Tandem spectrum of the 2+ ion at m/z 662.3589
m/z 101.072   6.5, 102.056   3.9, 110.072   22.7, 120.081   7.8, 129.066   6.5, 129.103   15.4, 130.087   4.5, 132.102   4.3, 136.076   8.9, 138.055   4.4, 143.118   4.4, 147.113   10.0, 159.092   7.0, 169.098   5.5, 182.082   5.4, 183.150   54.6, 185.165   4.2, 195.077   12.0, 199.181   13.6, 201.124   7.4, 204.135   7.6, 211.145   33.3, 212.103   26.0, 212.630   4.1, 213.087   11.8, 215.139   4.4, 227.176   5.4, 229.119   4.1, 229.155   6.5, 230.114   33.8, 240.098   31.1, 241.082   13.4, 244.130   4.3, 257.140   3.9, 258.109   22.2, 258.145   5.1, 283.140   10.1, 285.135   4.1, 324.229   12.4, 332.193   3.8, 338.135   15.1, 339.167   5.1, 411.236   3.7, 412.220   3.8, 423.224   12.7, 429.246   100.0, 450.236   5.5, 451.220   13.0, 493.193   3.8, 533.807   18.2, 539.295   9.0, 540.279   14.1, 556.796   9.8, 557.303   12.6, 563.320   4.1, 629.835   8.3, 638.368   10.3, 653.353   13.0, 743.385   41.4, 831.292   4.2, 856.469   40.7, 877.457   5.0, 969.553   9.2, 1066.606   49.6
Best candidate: QEPIIWQPGQK (confidence 0.99)
PTMs: none | Formula: C61H94N16O17 | Mass error: +3.7 ppm | Intensity explained: 74% | Bond coverage: 8 of 10 | Neutral mass: 1322.703 Da
Matched peaks: 101.072 (a1); 102.056 (Imm-E); 129.103 (y1-H2O); 130.087 (y1-NH3); 147.113 (y1); 159.092 (Imm-W); 183.150 (int PI-CO); 199.181 (int II-CO); 211.145 (int PI); 227.176 (int II); 230.114 (a2); 240.098 (b2-H2O); 241.082 (b2-NH3); 258.109 (b2); 258.145 (y2-NH3); 283.140 (int QPG); 324.229 (int PII); 332.193 (y3); 338.135 (b3-NH3); 411.236 (y4-H2O); 412.220 (y4-NH3); 429.246 (y4); 450.236 (b4-H2O); 451.220 (b4-NH3); 533.807 (y9++); 540.279 (y5-NH3); 557.303 (y5); 563.320 (b5-H2O); 638.368 (int PIIWQ); 653.353 (precursor-H2O++); 743.385 (y6); 856.469 (y7); 877.457 (b7-H2O); 969.553 (y8); 1066.606 (y9)

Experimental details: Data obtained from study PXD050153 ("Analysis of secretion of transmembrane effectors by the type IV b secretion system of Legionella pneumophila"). The analysed material came from Legionella pneumophila. Digested with trypsin. The measurements used Q Exactive as the mass spectrometer and HCD for fragmentation.